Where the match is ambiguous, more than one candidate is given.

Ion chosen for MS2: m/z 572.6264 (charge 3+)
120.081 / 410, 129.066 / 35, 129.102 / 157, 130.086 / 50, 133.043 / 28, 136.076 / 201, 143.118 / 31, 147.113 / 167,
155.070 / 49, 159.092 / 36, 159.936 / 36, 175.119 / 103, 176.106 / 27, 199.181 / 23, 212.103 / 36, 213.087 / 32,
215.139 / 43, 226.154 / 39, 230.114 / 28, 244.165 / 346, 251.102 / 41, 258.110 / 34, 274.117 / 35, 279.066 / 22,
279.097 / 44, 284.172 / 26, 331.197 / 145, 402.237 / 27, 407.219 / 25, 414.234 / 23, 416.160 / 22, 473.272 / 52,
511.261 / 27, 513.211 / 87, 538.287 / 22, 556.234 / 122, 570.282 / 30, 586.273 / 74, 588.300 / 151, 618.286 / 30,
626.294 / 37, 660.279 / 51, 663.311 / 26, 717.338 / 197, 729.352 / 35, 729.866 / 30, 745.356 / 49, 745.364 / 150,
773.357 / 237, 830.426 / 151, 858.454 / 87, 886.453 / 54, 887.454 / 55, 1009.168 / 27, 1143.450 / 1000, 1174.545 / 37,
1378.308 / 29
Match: LPYHDFILEDAASPK [confident, 99%]
Elemental formula: C80H118N18O24
Calculated monoisotopic mass: 1714.8566 Da
Share of listed intensity explained: 59%
Bonds covered: 11 of 14
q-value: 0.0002
From protein: TGF-beta receptor type-2 (TGFBR2, P37173)
Species: Homo sapiens
Neutral mass: 1714.857 Da
Stretches of unproven order: L1-H4
Peak assignments:
120.081: imm F
129.102: y1-H2O
130.086: y1-NH3
136.076: imm Y
147.113: y1
212.103: int. AAS-H2O
226.154: y2-H2O
230.114: int. AAS
244.165: y2
258.110: int. DAA
331.197: y3
402.237: y4
473.272: y5
511.261: b4
513.211: int. PYHD
570.282: y6-H2O
588.300: y6
626.294: b5
660.279: int. PYHDF
663.311: y12-NH3(2+)
717.338: y7
745.364: a6
773.357: b6
830.426: y8
858.454: a7
886.453: b7
887.454: b7 M+1

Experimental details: The sample analysed here came from Homo sapiens. Recorded for this sample: material: cerebrospinal fluid. Proteins were proteolysed with trypsin. MS instrument: Q Exactive. Processing: isotope clusters collapsed and converted to charge 1; other peaks left as measured.